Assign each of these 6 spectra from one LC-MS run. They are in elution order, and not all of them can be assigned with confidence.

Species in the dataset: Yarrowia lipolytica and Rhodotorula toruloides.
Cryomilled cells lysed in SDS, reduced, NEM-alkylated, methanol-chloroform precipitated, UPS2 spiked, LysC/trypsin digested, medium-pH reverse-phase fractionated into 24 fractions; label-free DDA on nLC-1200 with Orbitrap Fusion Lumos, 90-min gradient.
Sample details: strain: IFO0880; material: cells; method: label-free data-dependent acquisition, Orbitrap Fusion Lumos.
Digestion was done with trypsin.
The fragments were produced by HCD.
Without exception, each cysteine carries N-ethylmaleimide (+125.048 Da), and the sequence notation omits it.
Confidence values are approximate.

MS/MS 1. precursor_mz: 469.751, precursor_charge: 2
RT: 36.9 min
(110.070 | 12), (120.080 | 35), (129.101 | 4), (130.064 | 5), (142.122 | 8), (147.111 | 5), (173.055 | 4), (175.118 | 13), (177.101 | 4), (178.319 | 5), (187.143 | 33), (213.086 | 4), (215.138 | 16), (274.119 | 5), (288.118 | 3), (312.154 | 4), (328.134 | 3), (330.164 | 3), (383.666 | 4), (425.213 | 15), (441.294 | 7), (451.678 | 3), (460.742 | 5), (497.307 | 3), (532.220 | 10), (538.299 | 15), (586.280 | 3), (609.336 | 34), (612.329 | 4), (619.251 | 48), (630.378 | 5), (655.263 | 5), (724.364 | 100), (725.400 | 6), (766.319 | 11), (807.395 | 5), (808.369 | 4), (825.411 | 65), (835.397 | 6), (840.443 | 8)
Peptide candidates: {"ITDALSYR": "very high"}
Ions assigned:
175.118 y1
187.143 a2
215.138 b2
288.118 internal TDA
312.154 b3-H2O
330.164 b3
425.213 y3
460.742 precursor-H2O 2+
538.299 y4
609.336 y5
724.364 y6
807.395 y7-H2O
825.411 y7

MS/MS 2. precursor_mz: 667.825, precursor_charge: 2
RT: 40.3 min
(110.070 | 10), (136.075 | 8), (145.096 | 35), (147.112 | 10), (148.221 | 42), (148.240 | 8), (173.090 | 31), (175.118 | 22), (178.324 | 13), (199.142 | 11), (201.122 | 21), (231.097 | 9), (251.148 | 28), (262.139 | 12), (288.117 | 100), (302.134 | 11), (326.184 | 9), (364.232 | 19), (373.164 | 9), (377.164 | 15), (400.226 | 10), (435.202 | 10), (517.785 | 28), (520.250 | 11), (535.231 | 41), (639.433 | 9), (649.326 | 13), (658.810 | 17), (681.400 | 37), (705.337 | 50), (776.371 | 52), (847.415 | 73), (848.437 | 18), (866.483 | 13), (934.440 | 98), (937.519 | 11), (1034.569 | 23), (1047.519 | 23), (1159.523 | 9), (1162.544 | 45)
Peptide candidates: {"TADLSAAGISADDK": "very high"}
Ions assigned:
145.096 a2
147.112 y1
173.090 b2
201.122 internal LS
262.139 y2
288.117 b3
377.164 y3
535.231 y5
658.810 precursor-H2O 2+
705.337 y7
776.371 y8
847.415 y9
934.440 y10
1047.519 y11
1162.544 y12

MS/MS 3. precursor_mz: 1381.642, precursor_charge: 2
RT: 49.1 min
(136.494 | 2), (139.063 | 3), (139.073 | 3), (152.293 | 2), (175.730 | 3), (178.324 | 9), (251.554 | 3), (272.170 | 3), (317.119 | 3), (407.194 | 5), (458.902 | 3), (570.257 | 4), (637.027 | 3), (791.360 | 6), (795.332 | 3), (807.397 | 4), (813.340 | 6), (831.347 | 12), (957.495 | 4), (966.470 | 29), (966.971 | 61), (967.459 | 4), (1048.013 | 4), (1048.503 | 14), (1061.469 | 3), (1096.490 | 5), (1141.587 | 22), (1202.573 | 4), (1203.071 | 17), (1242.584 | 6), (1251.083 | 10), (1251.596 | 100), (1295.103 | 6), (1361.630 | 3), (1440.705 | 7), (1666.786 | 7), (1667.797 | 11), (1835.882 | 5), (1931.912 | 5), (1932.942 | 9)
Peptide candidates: {"SSSPPPDYPPAPEPSDPSPAVESTTPR": "high"}
Ions assigned:
272.170 y2
407.194 internal PPPD
570.257 internal PPPDY
813.340 b8-H2O
831.347 b8
957.495 y9
966.470 y19 2+
966.971 y19 2+ isotope
1048.013 y20 2+
1096.490 b11
1141.587 y11
1202.573 y23 2+
1242.584 y24-NH3 2+
1251.083 y24 2+
1440.705 y14
1666.786 y16
1667.797 y16 isotope
1931.912 y19

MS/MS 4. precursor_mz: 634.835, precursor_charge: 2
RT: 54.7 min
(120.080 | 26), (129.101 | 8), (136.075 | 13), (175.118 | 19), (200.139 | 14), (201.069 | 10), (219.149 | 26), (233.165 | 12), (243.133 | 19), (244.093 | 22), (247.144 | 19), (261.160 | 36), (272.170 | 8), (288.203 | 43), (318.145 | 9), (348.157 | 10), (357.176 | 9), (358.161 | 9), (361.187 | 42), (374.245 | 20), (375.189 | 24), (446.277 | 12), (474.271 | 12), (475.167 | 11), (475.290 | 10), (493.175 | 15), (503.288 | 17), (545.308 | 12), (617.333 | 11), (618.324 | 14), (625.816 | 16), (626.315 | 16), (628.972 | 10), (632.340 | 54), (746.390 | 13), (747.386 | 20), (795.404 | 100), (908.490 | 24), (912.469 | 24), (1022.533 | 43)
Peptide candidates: {"VFNIYSATTPR": "very high"}
Ions assigned:
120.080 Imm-F
136.075 Imm-Y
175.118 y1
219.149 a2
247.144 b2
272.170 y2
361.187 b3
446.277 a4
474.271 b4
545.308 y5
626.315 precursor-NH3 2+
632.340 y6
795.404 b7
908.490 y8
1022.533 y9

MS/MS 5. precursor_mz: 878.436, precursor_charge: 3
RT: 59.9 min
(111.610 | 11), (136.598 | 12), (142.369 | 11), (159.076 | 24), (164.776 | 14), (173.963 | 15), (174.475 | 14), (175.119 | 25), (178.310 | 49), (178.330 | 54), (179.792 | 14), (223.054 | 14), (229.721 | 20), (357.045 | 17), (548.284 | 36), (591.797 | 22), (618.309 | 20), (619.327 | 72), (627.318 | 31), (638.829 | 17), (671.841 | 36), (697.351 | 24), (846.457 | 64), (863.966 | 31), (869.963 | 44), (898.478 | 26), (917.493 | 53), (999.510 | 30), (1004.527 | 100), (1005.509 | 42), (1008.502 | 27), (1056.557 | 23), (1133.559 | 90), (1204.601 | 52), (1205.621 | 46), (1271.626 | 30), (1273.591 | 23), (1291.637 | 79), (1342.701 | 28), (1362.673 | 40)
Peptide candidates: {"TSGTRPGGIATGGSAASAESANLAEIMR": "high"}
Ions assigned:
159.076 internal GT
175.119 y1
548.284 y4
591.797 b14-H2O 2+
619.327 y5
627.318 b15-H2O 2+
671.841 b16 2+
846.457 y7
898.478 b10
917.493 y8
999.510 b11
1004.527 y9
1008.502 y22-H2O 2+
1056.557 b12
1133.559 y10
1204.601 y11
1271.626 b15
1291.637 y12
1362.673 y13

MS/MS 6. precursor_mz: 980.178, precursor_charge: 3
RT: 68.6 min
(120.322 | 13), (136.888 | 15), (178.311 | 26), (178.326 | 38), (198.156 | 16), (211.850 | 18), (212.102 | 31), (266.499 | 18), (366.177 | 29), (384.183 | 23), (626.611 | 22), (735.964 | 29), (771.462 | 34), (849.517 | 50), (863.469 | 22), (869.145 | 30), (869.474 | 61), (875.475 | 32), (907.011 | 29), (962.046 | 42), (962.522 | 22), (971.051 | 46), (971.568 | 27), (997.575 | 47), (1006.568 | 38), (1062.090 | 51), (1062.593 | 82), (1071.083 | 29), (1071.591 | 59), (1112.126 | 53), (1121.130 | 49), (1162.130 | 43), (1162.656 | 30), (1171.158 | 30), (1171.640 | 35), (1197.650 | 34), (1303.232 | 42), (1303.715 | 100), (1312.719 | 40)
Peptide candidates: {"SCPNATVEAGADGVAPVAPVPVAARPLGAR": "low"}
Ions assigned:
212.102 internal PN
384.183 internal PNAT
771.462 y16 2+
849.517 y18 2+
907.011 y19 2+
962.046 y21-H2O 2+
962.522 y21-NH3 2+
971.051 y21 2+
997.575 y22-H2O 2+
1006.568 y22 2+
1062.090 y23-H2O 2+
1062.593 y23-NH3 2+
1071.083 y23 2+
1071.591 y23 2+ isotope
1112.126 y24-NH3 2+
1162.130 y25-H2O 2+
1162.656 y25-NH3 2+
1171.158 y25 2+
1197.650 y26-H2O 2+
1303.232 y28-H2O 2+
1303.715 y28-NH3 2+